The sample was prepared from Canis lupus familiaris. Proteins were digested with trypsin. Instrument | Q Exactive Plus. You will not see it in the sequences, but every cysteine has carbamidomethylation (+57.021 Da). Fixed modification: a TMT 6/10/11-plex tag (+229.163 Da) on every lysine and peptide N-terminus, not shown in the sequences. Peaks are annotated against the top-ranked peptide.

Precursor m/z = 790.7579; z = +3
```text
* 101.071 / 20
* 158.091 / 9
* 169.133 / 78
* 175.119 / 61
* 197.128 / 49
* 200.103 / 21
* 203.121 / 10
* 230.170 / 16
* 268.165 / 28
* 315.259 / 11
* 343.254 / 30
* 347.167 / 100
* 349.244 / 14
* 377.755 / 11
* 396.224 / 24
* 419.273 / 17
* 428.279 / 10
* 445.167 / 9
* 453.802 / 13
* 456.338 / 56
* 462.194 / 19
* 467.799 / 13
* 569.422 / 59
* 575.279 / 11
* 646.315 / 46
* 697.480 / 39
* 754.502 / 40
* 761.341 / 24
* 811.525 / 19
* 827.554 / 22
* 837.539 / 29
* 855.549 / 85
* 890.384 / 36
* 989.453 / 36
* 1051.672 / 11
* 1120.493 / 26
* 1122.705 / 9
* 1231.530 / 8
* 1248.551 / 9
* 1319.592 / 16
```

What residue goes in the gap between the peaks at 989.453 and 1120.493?
Spacing 131.040 -> methionine (M), residue mass 131.040.

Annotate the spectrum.
175.119 → y1
347.167 → y3
462.194 → y4
575.279 → y5
646.315 → y6
761.341 → y7
890.384 → y8
989.453 → y9
1120.493 → y10
1248.551 → y11
1319.592 → y12
343.254 → b1
456.338 → b2
569.422 → b3
697.480 → b4
754.502 → b5
855.549 → b6
1051.672 → b8
1122.705 → b9
158.091 → y1-17
445.167 → y4-17
1231.530 → y11-17
837.539 → b6-18
315.259 → a1
827.554 → a6
169.133 → int PV-28
197.128 → int PV
200.103 → int AQ
268.165 → int PVA
396.224 → int PVAQ
101.071 → imm Q
230.170 → cleaved tag

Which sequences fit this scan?
ILLQGTPVAQMVEDAIDGDR
How sure: secure, 99%
Close rivals: none close

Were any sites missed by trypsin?
Count: 0.

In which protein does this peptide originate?
Complement C3 (C3, A0A8C0NYP3), residues 1030 to 1049.